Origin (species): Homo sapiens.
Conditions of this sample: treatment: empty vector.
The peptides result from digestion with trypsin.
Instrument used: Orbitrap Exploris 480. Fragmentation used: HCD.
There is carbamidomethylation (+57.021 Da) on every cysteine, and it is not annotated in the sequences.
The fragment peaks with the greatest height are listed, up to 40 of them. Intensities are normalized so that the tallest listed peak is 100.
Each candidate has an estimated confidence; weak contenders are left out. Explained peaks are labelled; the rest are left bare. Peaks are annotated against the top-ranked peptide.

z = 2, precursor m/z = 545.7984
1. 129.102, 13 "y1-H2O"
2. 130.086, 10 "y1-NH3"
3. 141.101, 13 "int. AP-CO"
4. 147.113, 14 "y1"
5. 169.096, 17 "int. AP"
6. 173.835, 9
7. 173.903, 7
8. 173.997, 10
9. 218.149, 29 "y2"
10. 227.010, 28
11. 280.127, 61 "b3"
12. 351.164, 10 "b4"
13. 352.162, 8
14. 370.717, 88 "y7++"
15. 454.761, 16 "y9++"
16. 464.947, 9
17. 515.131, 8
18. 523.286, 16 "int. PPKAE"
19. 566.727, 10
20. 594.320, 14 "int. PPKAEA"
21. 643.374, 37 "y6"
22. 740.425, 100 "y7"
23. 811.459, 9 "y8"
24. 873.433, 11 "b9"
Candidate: [Glu->pyro-Glu]-EAPAPPKAEAK (favoured, 75%)
Measured neutral mass: 1089.582 Da